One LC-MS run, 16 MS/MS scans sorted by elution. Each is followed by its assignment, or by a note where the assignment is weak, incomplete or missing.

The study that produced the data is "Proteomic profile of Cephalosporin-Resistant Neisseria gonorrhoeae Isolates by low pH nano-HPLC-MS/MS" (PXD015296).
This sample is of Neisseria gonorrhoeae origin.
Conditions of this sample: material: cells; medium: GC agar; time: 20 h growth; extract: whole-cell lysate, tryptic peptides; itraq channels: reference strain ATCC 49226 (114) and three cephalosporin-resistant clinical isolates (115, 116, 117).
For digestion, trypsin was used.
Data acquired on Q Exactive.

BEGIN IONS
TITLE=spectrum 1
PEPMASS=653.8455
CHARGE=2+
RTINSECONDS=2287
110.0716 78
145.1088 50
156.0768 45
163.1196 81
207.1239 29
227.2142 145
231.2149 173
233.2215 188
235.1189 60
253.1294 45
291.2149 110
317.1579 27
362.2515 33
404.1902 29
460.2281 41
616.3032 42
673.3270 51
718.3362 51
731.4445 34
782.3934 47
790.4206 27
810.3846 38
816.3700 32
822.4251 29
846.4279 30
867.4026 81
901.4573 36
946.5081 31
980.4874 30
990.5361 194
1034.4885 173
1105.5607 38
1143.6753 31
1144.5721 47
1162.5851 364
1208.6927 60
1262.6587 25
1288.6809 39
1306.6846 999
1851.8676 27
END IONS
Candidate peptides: unknown

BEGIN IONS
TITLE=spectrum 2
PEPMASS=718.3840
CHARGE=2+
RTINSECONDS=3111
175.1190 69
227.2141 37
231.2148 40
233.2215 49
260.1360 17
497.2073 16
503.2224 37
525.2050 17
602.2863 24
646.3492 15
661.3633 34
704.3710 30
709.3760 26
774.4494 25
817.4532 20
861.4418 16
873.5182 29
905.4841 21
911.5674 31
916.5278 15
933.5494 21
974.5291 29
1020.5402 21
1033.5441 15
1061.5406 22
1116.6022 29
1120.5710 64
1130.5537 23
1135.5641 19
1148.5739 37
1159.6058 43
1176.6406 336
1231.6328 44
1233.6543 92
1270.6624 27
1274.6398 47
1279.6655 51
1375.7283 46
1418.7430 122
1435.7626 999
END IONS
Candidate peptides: {"[+144.1021]-DNEVLPVQSIR, carrying a sodium ion in place of a proton (+21.982 Da) at an undetermined site": "90%"}
Peak identities:
parent 1435.7626
y10 1176.6406
y1 175.1190
a9 1120.5710
y10-NH3 1159.6058
b9 1148.5739
y8 911.5674
parent-H2O(2+) 709.3760
b9-H2O 1130.5537
b8 1061.5406
b1 260.1360
b3 525.2050
a3 497.2073
a8 1033.5441

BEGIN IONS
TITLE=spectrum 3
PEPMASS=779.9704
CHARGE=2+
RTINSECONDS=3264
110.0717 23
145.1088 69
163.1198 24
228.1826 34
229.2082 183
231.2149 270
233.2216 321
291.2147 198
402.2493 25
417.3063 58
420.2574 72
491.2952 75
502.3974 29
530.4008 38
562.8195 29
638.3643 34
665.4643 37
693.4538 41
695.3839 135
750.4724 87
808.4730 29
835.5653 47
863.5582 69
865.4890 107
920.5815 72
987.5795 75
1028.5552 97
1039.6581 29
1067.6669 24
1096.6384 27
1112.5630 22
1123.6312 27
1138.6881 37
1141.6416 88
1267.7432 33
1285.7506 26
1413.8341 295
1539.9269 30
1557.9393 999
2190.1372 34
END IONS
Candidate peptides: {"[+144.1021]-K[+144.1021]LYGIGFAEK[+144.1021] with an M+1 precursor": "99%"}
Peak identities:
parent 1557.9393
y1 291.2147
y5 695.3839
y7 865.4890
y8 1028.5552
y9 1141.6416
b4 750.4724
y3 491.2952
y2 420.2574
b6 920.5815
b5 863.5582
intact tag 145.1088
b1 417.3063
a5 835.5653
b3 693.4538
a3 665.4643
b8 1138.6881
y4 638.3643
b9 1267.7432
y6 808.4730
a2 502.3974
y9-H2O 1123.6312
y2-H2O 402.2493

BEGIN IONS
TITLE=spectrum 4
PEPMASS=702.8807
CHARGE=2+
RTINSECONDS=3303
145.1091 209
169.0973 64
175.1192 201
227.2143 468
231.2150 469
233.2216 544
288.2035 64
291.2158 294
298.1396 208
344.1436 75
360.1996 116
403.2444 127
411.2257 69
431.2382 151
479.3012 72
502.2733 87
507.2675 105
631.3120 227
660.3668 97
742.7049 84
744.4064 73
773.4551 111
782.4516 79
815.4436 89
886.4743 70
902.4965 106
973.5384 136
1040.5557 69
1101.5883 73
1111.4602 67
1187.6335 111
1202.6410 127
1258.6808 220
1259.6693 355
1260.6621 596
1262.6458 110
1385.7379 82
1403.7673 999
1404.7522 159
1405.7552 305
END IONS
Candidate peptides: {"[+144.1021]-GTGAAEIAAITER with an M+1 precursor": "90%"}
Taxon: Neisseria gonorrhoeae
Peak identities:
parent 1403.7673
b6 631.3120
intact tag 145.1091
y1 175.1192
b4 431.2382
y9 973.5384
y12 1202.6410
a4 403.2444
b3 360.1996
y7 773.4551
y8 902.4965
y6 660.3668
b8 815.4436
b5 502.2733
y11 1101.5883
b7 744.4064
b9 886.4743

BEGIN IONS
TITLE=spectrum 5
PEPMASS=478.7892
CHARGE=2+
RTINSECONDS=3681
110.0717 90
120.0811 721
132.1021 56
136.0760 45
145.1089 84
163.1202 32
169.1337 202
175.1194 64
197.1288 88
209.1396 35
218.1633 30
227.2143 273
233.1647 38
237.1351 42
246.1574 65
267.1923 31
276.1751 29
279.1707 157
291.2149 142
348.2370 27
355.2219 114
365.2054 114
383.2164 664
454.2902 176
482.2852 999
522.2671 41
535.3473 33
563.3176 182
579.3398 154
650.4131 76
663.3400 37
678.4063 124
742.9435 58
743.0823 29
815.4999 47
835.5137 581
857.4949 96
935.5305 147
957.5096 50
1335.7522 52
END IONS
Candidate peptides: {"[+144.1021]-THVPVFI": "99%"}
Taxon: Neisseria gonorrhoeae
Peak identities:
b3 482.2852
imm(F) 120.0811
b2 383.2164
int VP-CO 169.1337
a3 454.2902
y2 279.1707
b4 579.3398
b5 678.4063
b2-H2O 365.2054
a2 355.2219
imm(H) 110.0717
int VP 197.1288
intact tag 145.1089
a5 650.4131
b1 246.1574
y1 132.1021
int HV 237.1351
int HV-CO 209.1396
a1 218.1633

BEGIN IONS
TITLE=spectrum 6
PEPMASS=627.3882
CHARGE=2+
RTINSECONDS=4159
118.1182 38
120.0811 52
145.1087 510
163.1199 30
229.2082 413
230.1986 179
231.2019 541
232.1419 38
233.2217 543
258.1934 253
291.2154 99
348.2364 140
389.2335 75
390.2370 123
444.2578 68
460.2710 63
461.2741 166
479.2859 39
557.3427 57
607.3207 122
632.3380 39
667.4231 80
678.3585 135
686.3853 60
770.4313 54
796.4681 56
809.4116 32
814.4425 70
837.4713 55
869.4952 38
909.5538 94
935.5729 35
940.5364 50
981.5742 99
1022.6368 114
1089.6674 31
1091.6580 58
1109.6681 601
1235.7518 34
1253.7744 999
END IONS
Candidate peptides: {"[+144.1021]-SILEIQLK[+144.1021], carrying a sodium ion in place of a proton (+21.982 Da) at an undetermined site": "40%", "none of these": "60%"}
Peak identities:
parent 1253.7744
intact tag 145.1087
y7 1022.6368
y1 291.2154
y6 909.5538
y5 796.4681
b1 232.1419

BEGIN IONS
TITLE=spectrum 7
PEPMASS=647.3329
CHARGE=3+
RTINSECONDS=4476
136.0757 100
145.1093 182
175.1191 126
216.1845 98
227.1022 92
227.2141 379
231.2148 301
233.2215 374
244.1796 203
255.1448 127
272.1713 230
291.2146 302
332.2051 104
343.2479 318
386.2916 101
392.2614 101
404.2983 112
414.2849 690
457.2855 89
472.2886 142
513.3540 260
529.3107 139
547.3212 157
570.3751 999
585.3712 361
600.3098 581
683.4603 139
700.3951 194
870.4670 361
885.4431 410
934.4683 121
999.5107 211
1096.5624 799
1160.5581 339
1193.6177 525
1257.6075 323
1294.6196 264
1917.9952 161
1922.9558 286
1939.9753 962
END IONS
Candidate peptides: {"[+144.1021]-LESMIEGRPDWVVSR with a sodium ion in place of a proton (+21.982 Da); the site is not settled": "40%", "[+144.1021]-GFDTNGRRM[+15.9949]WNVGIR with an M+1 precursor": "10%", "none of these": "50%"}
Peak identities (best match):
parent 1939.9753
b10 1294.6196
b5-H2O 700.3951
intact tag 145.1093
y1 175.1191

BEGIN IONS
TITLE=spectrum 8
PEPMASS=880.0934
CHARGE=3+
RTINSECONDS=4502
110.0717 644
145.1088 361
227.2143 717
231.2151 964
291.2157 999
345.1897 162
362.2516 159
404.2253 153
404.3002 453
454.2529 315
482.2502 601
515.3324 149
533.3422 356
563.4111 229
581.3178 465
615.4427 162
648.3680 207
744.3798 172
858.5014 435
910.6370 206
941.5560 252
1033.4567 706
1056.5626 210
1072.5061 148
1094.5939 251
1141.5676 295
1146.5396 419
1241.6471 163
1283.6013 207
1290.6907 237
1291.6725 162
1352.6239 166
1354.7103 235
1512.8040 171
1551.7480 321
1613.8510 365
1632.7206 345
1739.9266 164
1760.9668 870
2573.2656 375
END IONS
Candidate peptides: {"[+144.1021]-EAHVYC[+57.0215]ELHSFDM[+15.9949]PLDEIK[+144.1021] with an M+1 precursor": "99%"}
Taxon: Neisseria gonorrhoeae
Peak identities:
y1 291.2157
b7 1033.4567
imm(H) 110.0717
b3 482.2502
b4 581.3178
y2 404.3002
y6 858.5014
b8 1146.5396
intact tag 145.1088
y3 533.3422
b12 1632.7206
a3 454.2529
b9 1283.6013
y4 648.3680
b5 744.3798
b10-H2O 1352.6239
b2 345.1897
y3-H2O 515.3324

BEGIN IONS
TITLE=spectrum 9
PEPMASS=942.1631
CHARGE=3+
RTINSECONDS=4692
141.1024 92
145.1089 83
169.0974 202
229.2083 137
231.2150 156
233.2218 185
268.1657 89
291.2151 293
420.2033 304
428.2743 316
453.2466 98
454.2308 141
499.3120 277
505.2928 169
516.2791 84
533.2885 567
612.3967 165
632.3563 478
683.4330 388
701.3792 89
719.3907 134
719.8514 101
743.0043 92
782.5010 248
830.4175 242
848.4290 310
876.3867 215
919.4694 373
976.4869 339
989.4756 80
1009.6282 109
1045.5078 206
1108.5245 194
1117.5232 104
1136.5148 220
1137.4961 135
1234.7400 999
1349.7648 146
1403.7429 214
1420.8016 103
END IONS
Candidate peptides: {"[+144.1021]-SMGIVSEAGC[+57.0215]PAVADPGANLVALAHK[+144.1021] with an M+1 precursor": "99%"}
Peak identities:
y11 1234.7400
b4 533.2885
b5 632.3563
y5 683.4330
b8 919.4694
b9 976.4869
y2 428.2743
b7 848.4290
b3 420.2033
y1 291.2151
y3 499.3120
y6 782.5010
b7-H2O 830.4175
b10 1136.5148
int PA 169.0974
a10 1108.5245
a4 505.2928
y4 612.3967
y12 1349.7648
int PAVAD 454.2308
b6 719.3907
y8 1009.6282
y13 1420.8016
int PGANL 453.2466
int PA-CO 141.1024
int PAV 268.1657
b6-H2O 701.3792
intact tag 145.1089

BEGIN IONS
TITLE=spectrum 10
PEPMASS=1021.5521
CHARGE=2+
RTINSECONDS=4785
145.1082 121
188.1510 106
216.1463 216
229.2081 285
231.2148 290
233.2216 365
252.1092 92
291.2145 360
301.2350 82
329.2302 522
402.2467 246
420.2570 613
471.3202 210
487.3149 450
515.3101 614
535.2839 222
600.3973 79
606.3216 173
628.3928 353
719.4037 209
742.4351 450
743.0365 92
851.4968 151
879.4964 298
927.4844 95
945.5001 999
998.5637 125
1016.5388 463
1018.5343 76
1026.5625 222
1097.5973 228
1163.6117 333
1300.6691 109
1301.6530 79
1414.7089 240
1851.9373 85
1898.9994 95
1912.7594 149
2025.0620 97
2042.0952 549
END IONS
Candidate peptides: {"[+144.1021]-ALWINHFAPELADEK[+144.1021]": "99%"}
Peak identities:
y7 945.5001
b3 515.3101
y2 420.2570
parent 2042.0952
b2 329.2302
y8 1016.5388
b5 742.4351
a3 487.3149
y1 291.2145
b4 628.3928
y9 1163.6117
b6 879.4964
y2-H2O 402.2467
y11 1414.7089
b8 1097.5973
y3 535.2839
b7 1026.5625
b1 216.1463
y5 719.4037
y4 606.3216
a6 851.4968
a7 998.5637
intact tag 145.1082
y10 1300.6691
a1 188.1510
y7-H2O 927.4844
int NH 252.1092
a2 301.2350
a4 600.3973

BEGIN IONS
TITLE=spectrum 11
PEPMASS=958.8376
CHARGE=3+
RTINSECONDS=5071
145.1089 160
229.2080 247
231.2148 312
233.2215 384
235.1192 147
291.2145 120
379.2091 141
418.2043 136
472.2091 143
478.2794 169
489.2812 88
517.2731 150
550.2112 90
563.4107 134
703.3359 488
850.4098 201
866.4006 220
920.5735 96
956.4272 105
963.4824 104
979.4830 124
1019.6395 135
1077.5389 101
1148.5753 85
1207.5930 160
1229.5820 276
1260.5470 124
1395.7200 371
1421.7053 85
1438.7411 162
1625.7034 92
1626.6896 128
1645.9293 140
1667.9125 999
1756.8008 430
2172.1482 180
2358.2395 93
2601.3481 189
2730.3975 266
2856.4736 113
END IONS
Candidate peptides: {"[+144.1021]-ESGVADYILDPSEVDVVEEVK[+144.1021]K[+144.1021] with a sodium ion in place of a proton (+21.982 Da); the site is not settled": "90%"}
Taxon: Neisseria gonorrhoeae
Peak identities:
b6 703.3359
b15 1756.8008
b10 1229.5820
b7 866.4006
y21 2601.3481
y16 2172.1482
intact tag 145.1089
b4 517.2731
y12 1645.9293
b3 418.2043
y6 1019.6395
y2 563.4107
b8 979.4830
y1 291.2145
y18 2358.2395
a4 489.2812

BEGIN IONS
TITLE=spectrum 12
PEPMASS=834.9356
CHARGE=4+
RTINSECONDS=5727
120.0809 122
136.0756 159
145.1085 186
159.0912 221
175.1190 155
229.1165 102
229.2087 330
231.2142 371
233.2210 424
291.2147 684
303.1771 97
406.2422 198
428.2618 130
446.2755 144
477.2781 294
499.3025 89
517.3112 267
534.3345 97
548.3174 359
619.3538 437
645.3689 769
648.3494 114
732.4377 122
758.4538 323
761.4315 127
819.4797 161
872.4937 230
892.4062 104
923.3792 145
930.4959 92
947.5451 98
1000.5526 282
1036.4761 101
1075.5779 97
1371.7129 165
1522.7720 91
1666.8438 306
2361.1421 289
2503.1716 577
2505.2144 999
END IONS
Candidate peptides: {"[+144.1021]-SLTAQLNQQQDLLDYAQWQQSLAAADK[+144.1021] with an M+1 precursor": "98%"}
Taxon: Neisseria gonorrhoeae
Peak identities:
b5 645.3689
y1 291.2147
y5 619.3538
y4 548.3174
b6 758.4538
y3 477.2781
b8 1000.5526
b4 517.3112
b7 872.4937
imm(W) 159.0912
y2 406.2422
intact tag 145.1085
b11 1371.7129
y7 819.4797
imm(Y) 136.0756
b3 446.2755
b3-H2O 428.2618
y6 732.4377
int DL 229.1165
y9 1075.5779
y8-NH3 930.4959
b4-H2O 499.3025

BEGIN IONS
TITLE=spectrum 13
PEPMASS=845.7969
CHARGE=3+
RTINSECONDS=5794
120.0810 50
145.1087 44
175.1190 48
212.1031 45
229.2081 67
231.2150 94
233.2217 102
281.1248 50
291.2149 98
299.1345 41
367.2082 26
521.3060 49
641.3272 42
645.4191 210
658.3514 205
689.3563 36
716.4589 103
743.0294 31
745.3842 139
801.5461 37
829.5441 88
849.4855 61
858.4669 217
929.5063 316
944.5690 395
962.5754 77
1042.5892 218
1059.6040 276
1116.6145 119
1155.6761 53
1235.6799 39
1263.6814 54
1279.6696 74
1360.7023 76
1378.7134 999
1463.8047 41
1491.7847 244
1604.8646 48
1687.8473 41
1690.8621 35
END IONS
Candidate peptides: {"[+144.1021]-LK[+144.1021]DALDN[+0.9840]GFDILALSPGISER with an M+2 precursor": "90%"}
Taxon: Neisseria gonorrhoeae
Peak identities:
b10 1378.7134
b6 944.5690
y9 929.5063
b7 1059.6040
b11 1491.7847
y10 1042.5892
y8 858.4669
b3 645.4191
y6 658.3514
y7 745.3842
b8 1116.6145
b4 716.4589
b5 829.5441
b10-H2O 1360.7023
b9 1263.6814
y11 1155.6761
imm(F) 120.0810
b12 1604.8646
y1 175.1190
intact tag 145.1087
y6-NH3 641.3272
a11 1463.8047
a9 1235.6799
a5 801.5461

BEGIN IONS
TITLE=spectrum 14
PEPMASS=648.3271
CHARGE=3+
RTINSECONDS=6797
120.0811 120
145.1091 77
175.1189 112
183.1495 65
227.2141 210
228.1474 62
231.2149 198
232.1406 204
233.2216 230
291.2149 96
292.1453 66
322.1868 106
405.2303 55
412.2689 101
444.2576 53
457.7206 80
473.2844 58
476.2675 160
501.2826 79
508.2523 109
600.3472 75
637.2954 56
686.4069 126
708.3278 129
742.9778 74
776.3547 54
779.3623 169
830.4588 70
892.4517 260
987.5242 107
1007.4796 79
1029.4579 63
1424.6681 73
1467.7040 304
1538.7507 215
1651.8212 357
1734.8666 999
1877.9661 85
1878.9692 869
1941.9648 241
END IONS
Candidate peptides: {"[+144.1021]-M[+15.9949]IAPILDDIAAEFEGR, carrying a sodium ion in place of a proton (+21.982 Da) at an undetermined site": "90%"}
Taxon: Neisseria gonorrhoeae
Peak identities:
y15 1651.8212
y13 1467.7040
y8 892.4517
y14 1538.7507
y2 232.1406
y7 779.3623
b3 476.2675
y6 708.3278
b5 686.4069
imm(F) 120.0811
y1 175.1189
y4 508.2523
b8-CH4SO 987.5242
b3-CH4SO 412.2689
y9 1007.4796
intact tag 145.1091
b1 292.1453
y5 637.2954
b2 405.2303

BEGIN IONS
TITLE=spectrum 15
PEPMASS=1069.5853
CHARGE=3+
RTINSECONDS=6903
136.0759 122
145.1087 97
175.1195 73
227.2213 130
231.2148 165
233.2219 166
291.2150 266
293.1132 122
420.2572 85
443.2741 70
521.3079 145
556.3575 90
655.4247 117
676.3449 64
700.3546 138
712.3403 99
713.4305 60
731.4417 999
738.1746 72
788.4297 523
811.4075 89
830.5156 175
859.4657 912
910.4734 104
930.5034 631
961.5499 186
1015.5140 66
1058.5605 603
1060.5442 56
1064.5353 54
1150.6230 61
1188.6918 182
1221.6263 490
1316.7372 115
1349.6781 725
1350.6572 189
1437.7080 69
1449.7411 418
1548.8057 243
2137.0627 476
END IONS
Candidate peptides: {"[+144.1021]-TATQELAAQYEVVLVEGAGGLMVPLTEK[+144.1021] with an M+1 precursor": "99%"}
Taxon: Neisseria gonorrhoeae
Peak identities:
y5 731.4417
b7 859.4657
b8 930.5034
b9 1058.5605
b6 788.4297
b10 1221.6263
b12 1449.7411
y1 291.2150
b13 1548.8057
b11 1350.6572
y7 961.5499
y10 1188.6918
y6 830.5156
y3 521.3079
int YE 293.1132
imm(Y) 136.0759
y12 1316.7372
intact tag 145.1087
y2 420.2572
y5-H2O 713.4305

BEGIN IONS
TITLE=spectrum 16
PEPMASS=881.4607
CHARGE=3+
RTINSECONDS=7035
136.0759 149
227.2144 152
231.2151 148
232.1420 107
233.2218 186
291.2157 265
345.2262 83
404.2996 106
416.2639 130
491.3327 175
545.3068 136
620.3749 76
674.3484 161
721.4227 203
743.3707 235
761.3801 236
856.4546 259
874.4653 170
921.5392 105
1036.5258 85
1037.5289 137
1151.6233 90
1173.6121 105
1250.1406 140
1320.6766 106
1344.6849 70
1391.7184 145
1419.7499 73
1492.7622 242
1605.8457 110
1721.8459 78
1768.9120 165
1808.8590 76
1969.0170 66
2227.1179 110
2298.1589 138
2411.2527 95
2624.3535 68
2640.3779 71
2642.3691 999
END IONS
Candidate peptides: {"[+144.1021]-SLAEESIYLTAFTESITESLK[+144.1021], carrying a sodium ion in place of a proton (+21.982 Da) at an undetermined site": "90%"}
Peak identities:
parent 2642.3691
y1 291.2157
b7-H2O 856.4546
y12 1492.7622
b6 761.3801
b6-H2O 743.3707
y5 721.4227
y3 491.3327
b7 874.4653
y14 1768.9120
b5 674.3484
imm(Y) 136.0759
y11 1391.7184
y19 2298.1589
b8 1037.5289
b4 545.3068
b3 416.2639
y18 2227.1179
y13 1605.8457
b1 232.1420
y10 1320.6766
y2 404.2996
y7 921.5392
y9 1173.6121
y20 2411.2527
b2 345.2262
b14 1721.8459
y4 620.3749
b15 1808.8590
y16 1969.0170